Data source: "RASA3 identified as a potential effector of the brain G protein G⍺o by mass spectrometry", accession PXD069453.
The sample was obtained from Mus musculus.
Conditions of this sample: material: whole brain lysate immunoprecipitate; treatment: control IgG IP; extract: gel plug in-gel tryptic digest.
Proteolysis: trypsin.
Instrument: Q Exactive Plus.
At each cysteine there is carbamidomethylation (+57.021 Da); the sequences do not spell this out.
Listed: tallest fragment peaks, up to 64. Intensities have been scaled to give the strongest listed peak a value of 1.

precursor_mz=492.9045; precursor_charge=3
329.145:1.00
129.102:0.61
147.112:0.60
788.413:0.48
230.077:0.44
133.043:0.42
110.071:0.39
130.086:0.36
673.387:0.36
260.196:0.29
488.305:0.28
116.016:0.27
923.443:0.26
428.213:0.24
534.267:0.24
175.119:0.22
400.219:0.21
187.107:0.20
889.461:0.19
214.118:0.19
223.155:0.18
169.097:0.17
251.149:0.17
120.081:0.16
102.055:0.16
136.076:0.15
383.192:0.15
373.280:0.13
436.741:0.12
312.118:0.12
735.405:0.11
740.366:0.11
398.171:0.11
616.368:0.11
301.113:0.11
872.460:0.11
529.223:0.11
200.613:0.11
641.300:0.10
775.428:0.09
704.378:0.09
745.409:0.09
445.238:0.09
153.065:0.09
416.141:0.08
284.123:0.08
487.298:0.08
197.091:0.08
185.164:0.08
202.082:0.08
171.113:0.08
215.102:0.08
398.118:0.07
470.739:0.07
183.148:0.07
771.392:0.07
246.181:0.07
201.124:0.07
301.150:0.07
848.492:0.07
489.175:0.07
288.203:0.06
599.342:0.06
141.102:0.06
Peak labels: 129.102 (y1-H2O); 130.086 (y1-NH3); 133.043 (imm(C(cam))); 147.112 (y1); 187.107 (DV-CO internal); 197.091 (b2-NH3); 202.082 (ND-CO internal); 214.118 (b2); 215.102 (DV internal); 230.077 (ND internal); 260.196 (y2); 301.113 (N(+0.98)GQ internal); 301.150 (a3); 312.118 (b3-NH3); 329.145 (b3); 373.280 (y3); 400.219 (a4); 416.141 (N(+0.98)GQD internal); 428.213 (b4); 445.238 (y8(2+)); 488.305 (y4); 489.175 (NDVC internal); 599.342 (y5-NH3); 616.368 (y5); 673.387 (y6); 771.392 (y7-NH3); 788.413 (y7); 889.461 (y8)
Best hit: VNDVCTN(+0.98)GQDLIK (very high)
Elemental formula: C60H101N17O24S
Error: -0.6 ppm
Cleavages seen: 11 of 12
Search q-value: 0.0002
From protein: Spectrin alpha chain, non-erythrocytic 1 (Sptan1, P16546)
Taxon: Mus musculus
Observed mass: 1475.692 Da
Residues the ladder does not order: V1-N2